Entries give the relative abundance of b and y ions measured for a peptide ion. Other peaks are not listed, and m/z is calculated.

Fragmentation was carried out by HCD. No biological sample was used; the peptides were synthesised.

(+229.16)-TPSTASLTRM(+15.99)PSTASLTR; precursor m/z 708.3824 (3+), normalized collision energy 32
  687.387;100 b5
  331.218;6 b1
  832.452;5 y8
  175.119;4 y1
  896.965;4 y17^2
  572.830;3 b9^2
  774.419;2 b6
  867.948;1 b15^2
  887.504;1 b7
  924.490;1 b16^2

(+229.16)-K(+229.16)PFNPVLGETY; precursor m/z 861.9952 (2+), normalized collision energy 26
  720.934;100 b9^2
  627.902;99 b7^2
  571.360;87 b6^2
  771.458;62 b10^2
  587.428;34 b1
  656.413;30 b8^2
  945.592;18 b4
  1141.713;14 b6
  283.129;13 y2
  521.826;11 b5^2
  778.398;11 y7
  582.277;8 y5
  1254.797;6 b7
  1136.562;5 y10
  182.081;4 y1
  831.549;4 b3
  1311.819;3 b8
  1440.861;3 b9
  412.171;1 y3
  469.193;1 y4
  892.441;1 y8

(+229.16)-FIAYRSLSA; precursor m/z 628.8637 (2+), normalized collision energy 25
  377.239;100 b1
  584.340;85 b8^2
  440.766;61 b5^2
  540.824;50 b7^2
  880.489;48 y8
  767.405;46 y7
  177.087;45 y2
  490.323;42 b2
  561.360;33 b3
  484.282;28 b6^2
  724.423;19 b4
  696.367;16 y6
  290.171;9 y3